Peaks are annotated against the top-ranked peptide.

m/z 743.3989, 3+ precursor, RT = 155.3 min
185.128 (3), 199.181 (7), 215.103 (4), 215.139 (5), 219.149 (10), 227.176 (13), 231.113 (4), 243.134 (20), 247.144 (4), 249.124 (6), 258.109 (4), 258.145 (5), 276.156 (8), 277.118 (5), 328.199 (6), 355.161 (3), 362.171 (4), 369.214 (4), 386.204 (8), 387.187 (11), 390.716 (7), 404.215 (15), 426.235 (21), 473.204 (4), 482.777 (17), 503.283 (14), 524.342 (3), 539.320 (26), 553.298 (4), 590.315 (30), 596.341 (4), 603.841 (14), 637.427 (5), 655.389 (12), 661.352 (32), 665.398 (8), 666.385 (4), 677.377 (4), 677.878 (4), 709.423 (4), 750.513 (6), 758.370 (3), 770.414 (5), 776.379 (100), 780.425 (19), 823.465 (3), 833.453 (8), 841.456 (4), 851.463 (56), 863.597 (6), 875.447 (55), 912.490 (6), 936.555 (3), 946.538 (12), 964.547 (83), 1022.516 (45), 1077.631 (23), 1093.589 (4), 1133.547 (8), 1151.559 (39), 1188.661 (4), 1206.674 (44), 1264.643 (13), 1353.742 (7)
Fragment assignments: 185.13 [internal AL], 199.18 [internal LI-CO], 215.10 [internal VD], 215.14 [internal IE-CO], 219.15 [internal FV-CO], 227.18 [internal LI], 243.13 [internal IE], 247.14 [internal FV], 249.12 [internal EF-CO], 258.11 [internal QE], 258.15 [y2-H2O], 276.16 [y2], 277.12 [internal EF], 362.17 [internal FVD], 369.21 [b4], 386.20 [y3-H2O], 387.19 [y3-NH3], 404.22 [y3], 503.28 [y4], 553.30 [b6], 590.32 [y5], 596.34 [internal PSLNAL], 661.35 [y6], 666.39 [b7], 758.37 [y7-H2O], 776.38 [y7], 780.43 [b8], 823.47 [a9], 833.45 [b9-H2O], 851.46 [b9], 875.45 [y8], 936.56 [a10], 946.54 [b10-H2O], 964.55 [b10], 1022.52 [y9], 1077.63 [b11], 1133.55 [y10-H2O], 1151.56 [y10], 1188.66 [b12-H2O], 1206.67 [b12], 1264.64 [y11], 1353.74 [b13]
Candidate peptides:
  IPGTPSLNALIEFVDASVQEK | secure
Elemental formula: C100H162N24O33
Calculated mass: 2227.1736 Da
Precursor mass error: +0.6 ppm
Intensity explained: 81%
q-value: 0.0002
Observed mass: 2227.175 Da
Order taken from the database: I1-T4, P5-S6, E20-K21

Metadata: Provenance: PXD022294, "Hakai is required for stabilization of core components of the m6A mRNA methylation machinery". Sample origin: Drosophila melanogaster. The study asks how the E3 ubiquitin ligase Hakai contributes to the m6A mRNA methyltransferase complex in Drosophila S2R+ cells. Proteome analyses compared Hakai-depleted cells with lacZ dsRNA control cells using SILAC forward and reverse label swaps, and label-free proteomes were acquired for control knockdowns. Conditions of this sample: strain: S2R+; material: cells; silac mix: Hakai knockdown (heavy) vs lacZ control knockdown (light), forward. The protease used was trypsin. Instrument used: Q Exactive Plus. Fragmentation used: HCD.